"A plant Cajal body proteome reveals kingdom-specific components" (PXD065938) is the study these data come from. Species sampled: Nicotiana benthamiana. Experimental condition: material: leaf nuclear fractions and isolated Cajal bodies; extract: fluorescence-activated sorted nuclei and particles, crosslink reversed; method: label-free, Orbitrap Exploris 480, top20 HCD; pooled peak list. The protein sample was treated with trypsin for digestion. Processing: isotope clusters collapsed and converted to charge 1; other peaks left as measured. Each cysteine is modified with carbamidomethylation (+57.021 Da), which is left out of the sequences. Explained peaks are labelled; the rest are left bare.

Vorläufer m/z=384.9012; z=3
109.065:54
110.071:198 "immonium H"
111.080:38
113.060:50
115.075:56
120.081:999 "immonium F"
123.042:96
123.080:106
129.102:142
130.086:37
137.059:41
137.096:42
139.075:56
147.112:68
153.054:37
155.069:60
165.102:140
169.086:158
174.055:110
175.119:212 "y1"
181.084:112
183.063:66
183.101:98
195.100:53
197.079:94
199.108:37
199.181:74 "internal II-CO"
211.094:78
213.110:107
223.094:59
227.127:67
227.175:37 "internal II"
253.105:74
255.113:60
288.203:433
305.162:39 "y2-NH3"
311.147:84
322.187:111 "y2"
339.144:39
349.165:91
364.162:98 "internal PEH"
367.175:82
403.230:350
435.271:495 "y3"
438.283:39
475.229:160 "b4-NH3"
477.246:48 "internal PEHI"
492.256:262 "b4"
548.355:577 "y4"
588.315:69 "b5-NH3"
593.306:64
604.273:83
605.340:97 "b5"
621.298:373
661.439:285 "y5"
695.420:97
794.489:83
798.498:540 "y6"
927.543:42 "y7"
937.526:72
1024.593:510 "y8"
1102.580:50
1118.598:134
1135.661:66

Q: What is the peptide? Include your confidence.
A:
- KPEHIIIFR (99%)

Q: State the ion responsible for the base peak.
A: m/z 120.081, ion immonium F, the immonium ion of phenylalanine.

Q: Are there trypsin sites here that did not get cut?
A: Count: 0.

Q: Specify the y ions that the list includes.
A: y1, y2, y3, y4, y5, y6, y7 and y8.

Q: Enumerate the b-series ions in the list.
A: b4 and b5.